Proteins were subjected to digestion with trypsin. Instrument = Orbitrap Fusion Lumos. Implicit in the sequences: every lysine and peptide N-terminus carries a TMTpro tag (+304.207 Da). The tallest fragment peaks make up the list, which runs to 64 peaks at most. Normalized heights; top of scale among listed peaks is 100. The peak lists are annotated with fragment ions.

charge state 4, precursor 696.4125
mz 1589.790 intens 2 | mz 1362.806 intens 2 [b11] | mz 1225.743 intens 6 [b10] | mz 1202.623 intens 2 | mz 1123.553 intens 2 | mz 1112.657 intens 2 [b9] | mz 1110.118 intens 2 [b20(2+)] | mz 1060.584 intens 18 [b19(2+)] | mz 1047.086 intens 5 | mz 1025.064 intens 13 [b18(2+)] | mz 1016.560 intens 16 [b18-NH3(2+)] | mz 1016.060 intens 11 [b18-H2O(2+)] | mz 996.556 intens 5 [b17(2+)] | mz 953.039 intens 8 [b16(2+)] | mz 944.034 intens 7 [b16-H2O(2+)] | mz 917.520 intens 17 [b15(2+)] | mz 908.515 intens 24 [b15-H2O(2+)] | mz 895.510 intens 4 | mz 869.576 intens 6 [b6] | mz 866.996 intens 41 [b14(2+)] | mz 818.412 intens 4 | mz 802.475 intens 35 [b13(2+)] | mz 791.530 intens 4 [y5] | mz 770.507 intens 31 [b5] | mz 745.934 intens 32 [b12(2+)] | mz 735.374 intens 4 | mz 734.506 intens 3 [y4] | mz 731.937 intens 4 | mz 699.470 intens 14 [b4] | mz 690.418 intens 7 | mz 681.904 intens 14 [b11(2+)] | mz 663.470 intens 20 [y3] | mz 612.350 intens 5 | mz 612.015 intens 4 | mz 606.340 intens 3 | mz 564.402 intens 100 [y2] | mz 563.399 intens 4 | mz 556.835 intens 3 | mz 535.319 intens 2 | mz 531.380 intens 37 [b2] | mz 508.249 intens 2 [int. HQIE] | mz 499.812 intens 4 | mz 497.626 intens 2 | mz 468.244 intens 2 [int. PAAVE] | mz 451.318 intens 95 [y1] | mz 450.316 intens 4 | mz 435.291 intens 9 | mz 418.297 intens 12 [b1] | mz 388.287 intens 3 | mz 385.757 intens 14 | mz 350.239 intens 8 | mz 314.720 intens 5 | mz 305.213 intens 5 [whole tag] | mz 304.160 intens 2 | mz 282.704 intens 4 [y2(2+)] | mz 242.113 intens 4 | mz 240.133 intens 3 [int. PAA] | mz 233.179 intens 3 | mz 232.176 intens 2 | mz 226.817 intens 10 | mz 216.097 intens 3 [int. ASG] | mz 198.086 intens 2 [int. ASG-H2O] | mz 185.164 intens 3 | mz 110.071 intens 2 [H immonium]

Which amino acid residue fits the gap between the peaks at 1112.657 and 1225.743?
A residue mass of 113.084, that of leucine or isoleucine (L/I), matches the observed gap of 113.086.

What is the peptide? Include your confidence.
LIPAAVEGGLHQIETASGAVLK (prob. 99%)

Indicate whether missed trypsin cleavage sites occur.
Missed sites: 0.